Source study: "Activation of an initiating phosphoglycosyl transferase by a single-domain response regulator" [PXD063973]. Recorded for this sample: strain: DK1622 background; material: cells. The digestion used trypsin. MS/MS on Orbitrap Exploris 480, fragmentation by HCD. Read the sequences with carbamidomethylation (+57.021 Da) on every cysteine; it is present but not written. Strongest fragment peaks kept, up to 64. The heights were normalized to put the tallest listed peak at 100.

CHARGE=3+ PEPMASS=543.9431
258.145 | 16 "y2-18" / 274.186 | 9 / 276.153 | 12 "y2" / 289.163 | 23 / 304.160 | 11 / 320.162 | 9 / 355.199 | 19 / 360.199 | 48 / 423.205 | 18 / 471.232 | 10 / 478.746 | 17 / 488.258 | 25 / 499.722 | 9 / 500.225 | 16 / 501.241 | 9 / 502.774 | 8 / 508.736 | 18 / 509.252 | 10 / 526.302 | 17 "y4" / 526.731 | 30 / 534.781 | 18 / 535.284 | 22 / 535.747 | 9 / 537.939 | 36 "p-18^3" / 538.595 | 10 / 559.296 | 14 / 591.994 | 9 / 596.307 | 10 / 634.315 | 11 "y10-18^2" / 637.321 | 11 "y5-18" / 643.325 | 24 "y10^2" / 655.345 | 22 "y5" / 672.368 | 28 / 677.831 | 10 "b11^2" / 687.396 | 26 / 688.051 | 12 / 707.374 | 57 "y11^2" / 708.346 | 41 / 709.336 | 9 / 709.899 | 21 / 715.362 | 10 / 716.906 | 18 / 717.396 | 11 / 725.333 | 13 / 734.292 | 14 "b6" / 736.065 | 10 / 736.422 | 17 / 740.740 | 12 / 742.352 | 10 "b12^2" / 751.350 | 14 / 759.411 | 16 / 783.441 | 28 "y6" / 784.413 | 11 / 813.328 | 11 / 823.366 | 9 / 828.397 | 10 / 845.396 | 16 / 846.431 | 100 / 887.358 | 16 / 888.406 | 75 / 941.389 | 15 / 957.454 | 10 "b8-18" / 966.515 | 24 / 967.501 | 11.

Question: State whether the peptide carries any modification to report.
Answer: No modifications to list.

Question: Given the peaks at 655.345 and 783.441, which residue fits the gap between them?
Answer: The difference is 128.096, which corresponds to lysine (K), residue mass 128.095.

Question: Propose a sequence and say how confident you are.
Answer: SEKEEMIKELHEK
Match confidence: 99%

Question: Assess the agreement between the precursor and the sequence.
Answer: We calculate m/z 543.9433, so the error is -0.3 ppm.

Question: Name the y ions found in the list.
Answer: y2, y4, y5, y6, y10 and y11.

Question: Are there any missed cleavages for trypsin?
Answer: 2, located after K3 and K8.